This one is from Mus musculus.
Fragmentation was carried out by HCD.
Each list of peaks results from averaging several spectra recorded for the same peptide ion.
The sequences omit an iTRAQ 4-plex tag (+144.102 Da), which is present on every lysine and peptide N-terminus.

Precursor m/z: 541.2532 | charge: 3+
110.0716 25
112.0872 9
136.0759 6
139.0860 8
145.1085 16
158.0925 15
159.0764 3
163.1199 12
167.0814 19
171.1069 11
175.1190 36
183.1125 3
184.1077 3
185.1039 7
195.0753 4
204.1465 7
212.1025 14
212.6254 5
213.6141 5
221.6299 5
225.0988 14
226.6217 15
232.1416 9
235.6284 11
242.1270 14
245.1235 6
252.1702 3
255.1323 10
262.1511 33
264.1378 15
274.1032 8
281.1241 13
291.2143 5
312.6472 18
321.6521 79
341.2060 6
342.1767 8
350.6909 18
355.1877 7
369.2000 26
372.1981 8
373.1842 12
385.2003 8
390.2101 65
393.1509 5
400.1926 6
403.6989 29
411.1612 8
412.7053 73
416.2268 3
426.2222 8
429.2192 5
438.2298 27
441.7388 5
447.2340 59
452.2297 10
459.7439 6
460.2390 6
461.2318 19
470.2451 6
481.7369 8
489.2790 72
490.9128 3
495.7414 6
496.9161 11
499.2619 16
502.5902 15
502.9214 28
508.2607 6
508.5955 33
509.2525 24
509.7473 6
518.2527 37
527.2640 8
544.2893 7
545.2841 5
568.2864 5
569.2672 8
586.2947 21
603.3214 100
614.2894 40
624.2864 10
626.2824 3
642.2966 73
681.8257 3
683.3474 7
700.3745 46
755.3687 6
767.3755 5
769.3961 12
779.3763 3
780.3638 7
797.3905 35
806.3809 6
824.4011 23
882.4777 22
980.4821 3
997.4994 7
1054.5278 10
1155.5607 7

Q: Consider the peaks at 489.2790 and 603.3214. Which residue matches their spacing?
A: Taking the difference yields 114.0424, in agreement with asparagine (N), residue mass 114.0429.

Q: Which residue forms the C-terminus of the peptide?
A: Arginine, symbol R.

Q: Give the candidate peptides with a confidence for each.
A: SHTGDLS(ph)PNVQSR
Match confidence: 0.99
Other candidates: -

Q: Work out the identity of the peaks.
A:
m/z 110.0716: immonium H
m/z 112.0872: immonium R-17
m/z 145.1085: intact tag
m/z 158.0925: y1-17
m/z 159.0764: int. TG
m/z 175.1190: y1
m/z 184.1077: int. PN-28
m/z 185.1039: b2^2
m/z 204.1465: a1
m/z 212.1025: int. PN
m/z 226.6217: b3-18^2
m/z 232.1416: b1
m/z 235.6284: b3^2
m/z 245.1235: y2-17
m/z 255.1323: b4-18^2
m/z 262.1511: y2
m/z 264.1378: b4^2
m/z 274.1032: int. TGD
m/z 312.6472: b5-18^2
m/z 321.6521: b5^2
m/z 341.2060: a2
m/z 342.1767: y6-17^2
m/z 350.6909: y6^2
m/z 369.2000: b2
m/z 372.1981: y3-18
m/z 373.1842: y3-17
m/z 385.2003: y7-98^2
m/z 390.2101: y3
m/z 411.1612: int. HTGD
m/z 412.7053: b7-98^2
m/z 441.7388: y8-98^2
m/z 461.2318: b8-98^2
m/z 470.2451: b3
m/z 489.2790: y4
m/z 499.2619: y9-98^2
m/z 508.5955: precursor-98^3
m/z 518.2527: b9-98^2
m/z 586.2947: y5-17
m/z 603.3214: y5
m/z 624.2864: b5-18
m/z 642.2966: b5
m/z 683.3474: y6-17
m/z 700.3745: y6
m/z 769.3961: y7-98
m/z 824.4011: b7-98
m/z 882.4777: y8-98
m/z 997.4994: y9-98
m/z 1054.5278: y10-98

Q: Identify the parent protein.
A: Arf-GAP with SH3 domain, ANK repeat and PH domain-containing protein 1 (Asap1, Q9QWY8), residues 1039 to 1051.

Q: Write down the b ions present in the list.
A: b1, b2, b3, b4 and b5.

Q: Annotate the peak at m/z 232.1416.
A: m/z 232.1416 is assigned as b1, that is, the first residue (S), charge 1+.